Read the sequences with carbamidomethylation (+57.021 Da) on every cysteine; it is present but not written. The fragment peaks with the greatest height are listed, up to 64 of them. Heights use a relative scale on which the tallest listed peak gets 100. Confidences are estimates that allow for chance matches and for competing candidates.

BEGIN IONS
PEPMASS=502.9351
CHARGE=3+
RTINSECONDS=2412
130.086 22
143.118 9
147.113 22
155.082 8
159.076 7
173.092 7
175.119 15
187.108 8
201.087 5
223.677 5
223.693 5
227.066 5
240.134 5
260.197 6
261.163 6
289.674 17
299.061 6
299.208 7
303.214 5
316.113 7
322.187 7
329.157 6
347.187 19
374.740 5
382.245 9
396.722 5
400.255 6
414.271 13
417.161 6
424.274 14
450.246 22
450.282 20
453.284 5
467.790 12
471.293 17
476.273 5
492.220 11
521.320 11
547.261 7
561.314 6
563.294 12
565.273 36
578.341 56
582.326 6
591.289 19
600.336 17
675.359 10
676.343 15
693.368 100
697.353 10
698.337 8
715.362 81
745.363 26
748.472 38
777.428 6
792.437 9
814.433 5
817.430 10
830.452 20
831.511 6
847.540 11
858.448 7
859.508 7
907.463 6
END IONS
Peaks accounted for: 130.086 y1-NH3; 147.113 y1; 155.082 internal TA-H2O; 173.092 internal TA; 201.087 internal AE; 261.163 y4++; 289.674 y5++; 299.208 b3; 303.214 y2; 316.113 internal AED; 347.187 y6++; 382.245 b4-H2O; 396.722 y7++; 400.255 b4; 417.161 internal TAED; 450.282 y3; 453.284 b5-H2O; 471.293 b5; 521.320 y4; 561.314 y5-NH3; 578.341 y5; 582.326 b6-H2O; 600.336 b6; 676.343 y6-NH3; 693.368 y6; 697.353 b7-H2O; 698.337 b7-NH3; 715.362 b7; 792.437 y7; 814.433 b8; 907.463 y8
Best candidate: KGLTAEDVN(+0.98)GAFRK
Reliability: 0.99
Mods: deamidation on N9
Formula: C65H107N19O22
Intensity explained: 58%
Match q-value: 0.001
Precursor neutral mass: 1505.783 Da
Order not fixed by the main ion series: K1-L3

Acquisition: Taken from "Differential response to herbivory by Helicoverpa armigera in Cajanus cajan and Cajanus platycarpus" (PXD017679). The sample under study is from Cajanus cajan. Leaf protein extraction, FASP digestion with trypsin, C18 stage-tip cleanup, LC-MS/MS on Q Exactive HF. Conditions of this sample: material: leaf. The sample was digested using trypsin. Tandem mass spectra were obtained on Q Exactive HF.